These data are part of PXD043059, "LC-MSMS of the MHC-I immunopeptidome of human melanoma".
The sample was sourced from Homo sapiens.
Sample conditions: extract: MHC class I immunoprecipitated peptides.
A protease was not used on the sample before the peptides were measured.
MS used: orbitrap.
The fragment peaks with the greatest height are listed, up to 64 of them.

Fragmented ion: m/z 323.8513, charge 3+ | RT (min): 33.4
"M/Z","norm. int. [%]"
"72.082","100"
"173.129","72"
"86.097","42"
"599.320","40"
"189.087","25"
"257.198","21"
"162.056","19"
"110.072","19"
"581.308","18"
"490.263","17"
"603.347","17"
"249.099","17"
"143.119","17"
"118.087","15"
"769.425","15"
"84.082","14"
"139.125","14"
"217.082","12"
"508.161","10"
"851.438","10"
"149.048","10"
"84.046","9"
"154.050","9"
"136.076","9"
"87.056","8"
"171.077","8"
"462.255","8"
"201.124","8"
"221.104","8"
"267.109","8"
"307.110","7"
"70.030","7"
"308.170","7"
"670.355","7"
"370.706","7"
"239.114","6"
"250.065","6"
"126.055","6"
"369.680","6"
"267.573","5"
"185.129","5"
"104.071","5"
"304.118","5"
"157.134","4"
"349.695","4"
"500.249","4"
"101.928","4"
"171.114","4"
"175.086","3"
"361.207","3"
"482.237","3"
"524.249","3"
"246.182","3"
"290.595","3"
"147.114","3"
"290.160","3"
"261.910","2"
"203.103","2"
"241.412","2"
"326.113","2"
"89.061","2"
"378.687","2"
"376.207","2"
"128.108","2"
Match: SLAVHTDKV (near certain, 99%)
Chemical formula: C42H72N12O14
Precursor error: +3.1 ppm
Matched intensity: 60%
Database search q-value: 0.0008
Protein match: Periodic tryptophan protein 1 homolog (PWP1, Q13610)
Protein positions: 294-302
Precursor neutral mass: 968.532 Da
Order not shown by the fragments: S1-L2
Fragment matches: [(72.082, "Imm-V"), (84.082, "Imm-K-NH3"), (86.097, "Imm-L/I"), (110.072, "Imm-H"), (118.087, "y1+"), (143.119, "int AV-CO"), (157.134, "int LA-CO"), (171.114, "int AV"), (173.129, "a2+"), (185.129, "int LA"), (189.087, "int TD-CO"), (201.124, "b2+"), (217.082, "int TD"), (221.104, "int HT-H2O"), (239.114, "int HT"), (246.182, "y2+"), (349.695, "y6++"), (361.207, "y3+"), (376.207, "y7-H2O++"), (462.255, "y4+"), (482.237, "int HTDK"), (581.308, "y5-H2O+"), (599.320, "y5+"), (769.425, "y7+")]